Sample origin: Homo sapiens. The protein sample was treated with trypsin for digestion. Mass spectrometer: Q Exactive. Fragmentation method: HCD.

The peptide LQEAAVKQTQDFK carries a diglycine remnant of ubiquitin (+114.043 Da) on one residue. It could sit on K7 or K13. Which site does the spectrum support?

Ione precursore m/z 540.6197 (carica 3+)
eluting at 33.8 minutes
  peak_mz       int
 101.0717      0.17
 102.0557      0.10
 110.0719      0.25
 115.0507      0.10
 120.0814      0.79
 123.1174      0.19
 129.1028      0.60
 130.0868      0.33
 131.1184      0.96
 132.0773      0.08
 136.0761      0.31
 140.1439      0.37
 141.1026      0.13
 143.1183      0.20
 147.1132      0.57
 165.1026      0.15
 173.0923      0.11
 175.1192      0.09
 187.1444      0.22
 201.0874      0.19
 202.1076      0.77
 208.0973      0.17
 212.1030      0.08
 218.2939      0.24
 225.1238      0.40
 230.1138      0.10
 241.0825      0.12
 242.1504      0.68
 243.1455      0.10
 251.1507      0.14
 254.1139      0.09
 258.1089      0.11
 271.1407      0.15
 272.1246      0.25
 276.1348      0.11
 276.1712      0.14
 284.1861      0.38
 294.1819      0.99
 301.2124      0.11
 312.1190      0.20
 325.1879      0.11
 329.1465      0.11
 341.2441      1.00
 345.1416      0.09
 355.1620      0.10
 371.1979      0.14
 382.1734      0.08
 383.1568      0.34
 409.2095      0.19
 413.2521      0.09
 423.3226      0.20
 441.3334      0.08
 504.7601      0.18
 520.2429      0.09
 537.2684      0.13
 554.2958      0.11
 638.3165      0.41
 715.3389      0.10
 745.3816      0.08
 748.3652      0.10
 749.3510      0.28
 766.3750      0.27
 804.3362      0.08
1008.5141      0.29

Result: site K7, LQEAAVK[GG]QTQDFK. The evidence from y1 at 147.1132, y2 at 294.1819 and y5 at 638.3165 fits K7 and not K13.

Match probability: 0.99
Peaks accounted for:
  101.0717 imm(Q)
  102.0557 imm(E)
  120.0814 imm(F)
  129.1028 y1-H2O
  130.0868 y1-NH3
  147.1132 y1
  225.1238 b2-NH3
  242.1504 b2
  254.1139 EAA-H2O internal
  272.1246 EAA internal
  276.1712 y2-H2O
  294.1819 y2
  329.1465 QEA internal
  345.1416 TQD internal
  371.1979 b3
  409.2095 y3
  413.2521 AVK[GG] internal
  504.7601 y7²⁺
  520.2429 y4-NH3
  537.2684 y4
  554.2958 y8²⁺
  638.3165 y5
  748.3652 y6-H2O
  749.3510 y6-NH3
  766.3750 y6
  1008.5141 y7